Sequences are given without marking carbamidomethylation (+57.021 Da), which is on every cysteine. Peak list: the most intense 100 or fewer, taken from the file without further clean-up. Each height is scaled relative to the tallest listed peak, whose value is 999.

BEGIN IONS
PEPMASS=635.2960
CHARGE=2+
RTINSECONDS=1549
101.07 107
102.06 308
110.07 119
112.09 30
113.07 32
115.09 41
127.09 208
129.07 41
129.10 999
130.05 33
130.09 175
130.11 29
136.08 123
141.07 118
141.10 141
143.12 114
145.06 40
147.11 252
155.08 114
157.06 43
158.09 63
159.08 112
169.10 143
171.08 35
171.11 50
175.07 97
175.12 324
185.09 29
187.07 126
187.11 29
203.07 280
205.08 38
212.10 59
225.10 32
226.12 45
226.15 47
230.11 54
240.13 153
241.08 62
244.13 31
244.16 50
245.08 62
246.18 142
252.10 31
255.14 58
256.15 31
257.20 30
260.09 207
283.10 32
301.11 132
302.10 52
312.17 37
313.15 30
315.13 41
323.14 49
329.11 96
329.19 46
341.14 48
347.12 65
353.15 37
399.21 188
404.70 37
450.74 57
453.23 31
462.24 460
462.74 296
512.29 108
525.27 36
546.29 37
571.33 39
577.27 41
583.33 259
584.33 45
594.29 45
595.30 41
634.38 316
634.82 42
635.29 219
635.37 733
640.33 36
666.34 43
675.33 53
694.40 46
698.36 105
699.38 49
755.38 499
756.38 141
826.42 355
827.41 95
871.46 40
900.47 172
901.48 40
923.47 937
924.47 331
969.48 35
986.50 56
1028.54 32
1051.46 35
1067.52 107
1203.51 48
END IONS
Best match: SDGSPAGDAISHR
How sure: confident, 99%
Modified residues: none
Chemical formula: C50H80N18O21
Calculated monoisotopic mass: 1268.5745 Da
Precursor error: +2.3 ppm
Matched intensity: 49%
Cleavages seen: 11 of 12
Neutral mass: 1268.577 Da
Order not shown by the fragments: S1-D2
Explained peaks:
175.12  y1
312.17  y2
399.21  y3
512.29  y4
583.33  y5
698.36  y6
755.38  y7
826.42  y8
923.47  y9
462.24  y9^2
1067.52  y11
203.07  b2
260.09  b3
347.12  b4
158.09  y1-17
453.23  y9-18^2
329.11  b4-18
175.07  a2
101.07  int AG-28
129.07  int AG
141.10  int PA-28
145.06  int GS
159.08  int DA-28
169.10  int PA
185.09  int SP
187.07  int DA
225.10  int SH
226.12  int PAG
313.15  int GSPA
315.13  int AGDA
341.14  int PAGD
525.27  int PAGDAI
110.07  imm. H
112.09  imm. R-17
462.74  y9^2+i
584.33  y5+i
756.38  y7+i
924.47  y9+i

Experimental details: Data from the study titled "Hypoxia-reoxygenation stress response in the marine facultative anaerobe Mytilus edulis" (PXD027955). The sample was prepared from Mytilus edulis. Sample conditions: material: digestive gland mitochondria; extract: phosphoprotein enrichment; treatment: hypoxia-reoxygenation (10 min anoxia, 15 min reoxygenation). The proteins underwent trypsin digestion. The instrument used was Q Exactive.